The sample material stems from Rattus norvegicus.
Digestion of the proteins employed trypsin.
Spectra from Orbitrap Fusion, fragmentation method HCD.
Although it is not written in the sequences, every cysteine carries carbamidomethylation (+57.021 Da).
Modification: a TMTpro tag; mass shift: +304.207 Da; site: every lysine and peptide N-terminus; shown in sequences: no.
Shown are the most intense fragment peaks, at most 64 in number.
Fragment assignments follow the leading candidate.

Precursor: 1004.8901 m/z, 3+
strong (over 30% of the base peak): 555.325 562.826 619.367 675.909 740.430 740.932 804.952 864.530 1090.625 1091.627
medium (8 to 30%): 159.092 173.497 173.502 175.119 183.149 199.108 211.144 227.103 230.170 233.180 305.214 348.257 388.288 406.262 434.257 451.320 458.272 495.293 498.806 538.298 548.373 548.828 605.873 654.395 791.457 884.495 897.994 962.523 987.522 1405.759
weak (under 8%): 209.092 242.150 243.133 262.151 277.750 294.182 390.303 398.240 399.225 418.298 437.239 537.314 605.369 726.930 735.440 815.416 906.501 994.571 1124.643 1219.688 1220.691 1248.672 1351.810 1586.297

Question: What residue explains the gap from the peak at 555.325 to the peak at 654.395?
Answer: The gap is 99.070, which matches valine (V), residue mass 99.068.

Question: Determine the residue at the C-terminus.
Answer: Arginine [R].

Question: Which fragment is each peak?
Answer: 159.092 = W immonium, 175.119 = y1+, 183.149 = internal-PL-CO, 199.108 = internal-PE-CO, 209.092 = internal-PE-H2O, 211.144 = internal-PL, 227.103 = internal-PE, 243.133 = internal-EL, 262.151 = y2+, 294.182 = internal-VPP, 305.214 = intact tag, 406.262 = a1+, 434.257 = b1+, 437.239 = internal-PEPL, 458.272 = y4+, 537.314 = y5-H2O+, 538.298 = y5-NH3+, 555.325 = y5+, 562.826 = b4++, 619.367 = b5++, 654.395 = y6+, 675.909 = b6++, 740.430 = b7++, 740.932 = b7++ iso1, 804.952 = b8++, 864.530 = y8+, 897.994 = b9++, 1090.625 = y10+, 1091.627 = y10+ iso1, 1124.643 = b4+, 1220.691 = b5-NH3+

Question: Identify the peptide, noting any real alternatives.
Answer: EKEELIEEWQPEPLVPPVSR
Confidence: very strong
Alternatives: none in contention

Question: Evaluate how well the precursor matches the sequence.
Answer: With a calculated m/z of 1004.8894, the error comes to +0.7 ppm.

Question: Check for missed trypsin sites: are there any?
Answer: Total missed: 1 (after K2).